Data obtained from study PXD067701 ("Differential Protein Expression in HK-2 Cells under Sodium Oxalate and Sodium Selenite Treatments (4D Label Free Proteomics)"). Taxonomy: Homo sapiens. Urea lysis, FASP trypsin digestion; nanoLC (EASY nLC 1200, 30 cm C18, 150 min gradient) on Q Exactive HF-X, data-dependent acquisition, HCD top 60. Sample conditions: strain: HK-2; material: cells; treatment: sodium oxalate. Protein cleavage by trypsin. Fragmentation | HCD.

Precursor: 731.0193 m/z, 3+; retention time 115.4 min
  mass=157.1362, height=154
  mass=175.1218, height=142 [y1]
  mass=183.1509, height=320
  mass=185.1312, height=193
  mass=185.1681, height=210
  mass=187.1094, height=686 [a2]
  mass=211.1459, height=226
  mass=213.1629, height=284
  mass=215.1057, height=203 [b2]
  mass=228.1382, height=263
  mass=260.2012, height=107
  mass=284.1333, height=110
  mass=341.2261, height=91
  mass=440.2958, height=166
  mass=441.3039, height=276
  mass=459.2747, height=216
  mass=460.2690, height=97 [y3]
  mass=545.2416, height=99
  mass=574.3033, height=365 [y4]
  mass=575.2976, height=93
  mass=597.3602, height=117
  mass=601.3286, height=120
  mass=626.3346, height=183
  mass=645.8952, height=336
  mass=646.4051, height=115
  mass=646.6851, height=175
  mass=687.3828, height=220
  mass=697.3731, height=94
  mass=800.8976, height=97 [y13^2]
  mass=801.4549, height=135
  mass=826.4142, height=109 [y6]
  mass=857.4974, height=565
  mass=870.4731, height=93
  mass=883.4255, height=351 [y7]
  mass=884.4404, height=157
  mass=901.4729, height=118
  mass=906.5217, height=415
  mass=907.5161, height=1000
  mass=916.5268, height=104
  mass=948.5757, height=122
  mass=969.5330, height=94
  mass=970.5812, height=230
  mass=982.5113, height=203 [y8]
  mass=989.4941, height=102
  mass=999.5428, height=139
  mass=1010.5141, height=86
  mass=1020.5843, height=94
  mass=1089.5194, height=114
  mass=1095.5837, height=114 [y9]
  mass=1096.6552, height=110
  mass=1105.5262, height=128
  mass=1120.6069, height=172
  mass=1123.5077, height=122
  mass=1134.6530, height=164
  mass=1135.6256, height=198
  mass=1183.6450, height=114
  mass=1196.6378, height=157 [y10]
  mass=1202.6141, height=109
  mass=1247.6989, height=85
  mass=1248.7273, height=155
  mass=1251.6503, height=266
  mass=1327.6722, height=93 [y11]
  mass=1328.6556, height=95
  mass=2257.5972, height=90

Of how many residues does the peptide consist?
It contains 19 residues.

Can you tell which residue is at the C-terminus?
Arginine, written R.

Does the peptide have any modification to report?
Yes, the following: carbamidomethylation on C7.

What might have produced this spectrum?
  DVSTGMC(cam)LMTLVGHDNWVR | very high, 99%

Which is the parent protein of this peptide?
Platelet-activating factor acetylhydrolase IB subunit beta (PAFAH1B1, P43034), residues 324 to 342.

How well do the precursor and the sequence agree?
Referenced to the computed m/z of 731.0079, the error is +15.5 ppm.

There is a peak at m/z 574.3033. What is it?
That peak, m/z 574.3033, is y4: the last 4 residues (NWVR), charge 1+.